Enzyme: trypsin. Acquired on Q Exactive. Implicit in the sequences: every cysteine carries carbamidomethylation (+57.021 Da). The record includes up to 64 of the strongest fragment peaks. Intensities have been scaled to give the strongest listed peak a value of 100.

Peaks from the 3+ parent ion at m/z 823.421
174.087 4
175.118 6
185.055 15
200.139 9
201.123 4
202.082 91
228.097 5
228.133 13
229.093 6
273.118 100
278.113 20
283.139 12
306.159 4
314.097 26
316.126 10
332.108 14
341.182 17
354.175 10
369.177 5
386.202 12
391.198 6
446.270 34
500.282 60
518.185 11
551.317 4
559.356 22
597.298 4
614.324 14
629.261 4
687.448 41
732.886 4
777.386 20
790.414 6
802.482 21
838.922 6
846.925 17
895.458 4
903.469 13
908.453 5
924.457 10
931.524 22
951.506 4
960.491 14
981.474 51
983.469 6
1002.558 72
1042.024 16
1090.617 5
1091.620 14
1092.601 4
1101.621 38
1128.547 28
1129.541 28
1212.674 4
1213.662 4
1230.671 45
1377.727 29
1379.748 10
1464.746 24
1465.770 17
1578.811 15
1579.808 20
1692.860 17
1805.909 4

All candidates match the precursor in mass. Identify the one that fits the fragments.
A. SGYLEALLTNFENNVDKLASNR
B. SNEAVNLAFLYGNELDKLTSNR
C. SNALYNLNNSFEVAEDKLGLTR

SNALYNLNNSFEVAEDKLGLTR, listed as C. Matches (b and y ions) = 1 for A, 2 for B and 23 for C.

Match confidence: very strong
Fragment matches:
174.087  a2
175.118  y1
185.055  b2-NH3
200.139  int. NL-CO
202.082  b2
228.133  int. NL
229.093  int. NN
273.118  b3
278.113  int. YN
316.126  int. NNS
369.177  b4-NH3
386.202  b4
391.198  int. LYN
446.270  y4
551.317  y10++
559.356  y5
687.448  y6
732.886  y13++
802.482  y7
846.925  y15++
903.469  y16++
931.524  y8
960.491  y17++
1002.558  y9
1042.024  y18++
1101.621  y10
1212.674  y11-H2O
1230.671  y11
1377.727  y12
1464.746  y13
1578.811  y14
1579.808  y14 isotope
1692.860  y15
1805.909  y16
Probable co-eluting peptide: DSEWFGFYNPGQAK [z=2] - b3 332.108, y5 500.282, b4 518.185, y6 614.324, y7 777.386, y8 924.457, y9 981.474, y10 1128.547